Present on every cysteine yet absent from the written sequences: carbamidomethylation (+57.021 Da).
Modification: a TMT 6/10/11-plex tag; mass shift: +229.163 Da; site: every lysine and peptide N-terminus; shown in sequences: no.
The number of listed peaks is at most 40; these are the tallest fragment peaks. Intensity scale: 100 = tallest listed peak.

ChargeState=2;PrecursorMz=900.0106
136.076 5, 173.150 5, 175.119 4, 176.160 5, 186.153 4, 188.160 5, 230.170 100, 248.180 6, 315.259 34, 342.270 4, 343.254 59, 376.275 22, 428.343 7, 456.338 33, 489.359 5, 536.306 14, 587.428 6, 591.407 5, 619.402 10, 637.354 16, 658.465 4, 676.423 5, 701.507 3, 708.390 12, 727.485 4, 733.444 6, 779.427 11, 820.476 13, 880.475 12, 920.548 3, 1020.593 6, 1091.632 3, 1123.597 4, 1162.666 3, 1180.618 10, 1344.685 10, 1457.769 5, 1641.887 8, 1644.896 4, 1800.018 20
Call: IIYGGSVTAATCK
Confidence: 99%
Monoisotopic mass: 1798.0065 Da
Mass error: +0.1 ppm
Share of listed intensity explained: 79%
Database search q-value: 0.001
Residues the ladder does not order: none
Annotation:
136.076 5 Imm-Y, 173.150 5 unknown, 175.119 4 unknown, 176.160 5 unknown, 186.153 4 unknown, 188.160 5 unknown, 230.170 100 whole tag, 248.180 6 unknown, 315.259 34 a1+, 342.270 4 unknown, 343.254 59 b1+, 376.275 22 y1+, 428.343 7 a2+, 456.338 33 b2+, 489.359 5 unknown, 536.306 14 y2+, 587.428 6 unknown, 591.407 5 a3+, 619.402 10 b3+, 637.354 16 y3+, 658.465 4 unknown, 676.423 5 b4+, 701.507 3 unknown, 708.390 12 y4+, 727.485 4 unknown, 733.444 6 b5+, 779.427 11 y5+, 820.476 13 b6+, 880.475 12 y6+, 920.548 3 unknown, 1020.593 6 b8+, 1091.632 3 b9+, 1123.597 4 y9+, 1162.666 3 b10+, 1180.618 10 y10+, 1344.685 10 unknown, 1457.769 5 unknown, 1641.887 8 unknown, 1644.896 4 unknown, 1800.018 20 unknown

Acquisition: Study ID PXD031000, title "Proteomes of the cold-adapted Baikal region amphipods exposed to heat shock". Recorded for this sample: organism: Eulimnogammarus cyaneus; material: whole body; mixed conditions: heat shock (24.6 °C, 24 h), control 6 °C before and after exposition, pooled reference. The protein sample was treated with trypsin for digestion. Analysis was carried out on Q Exactive. Peaks come from MaxQuant's processed lists, in which most multiply charged fragments are given as 1+.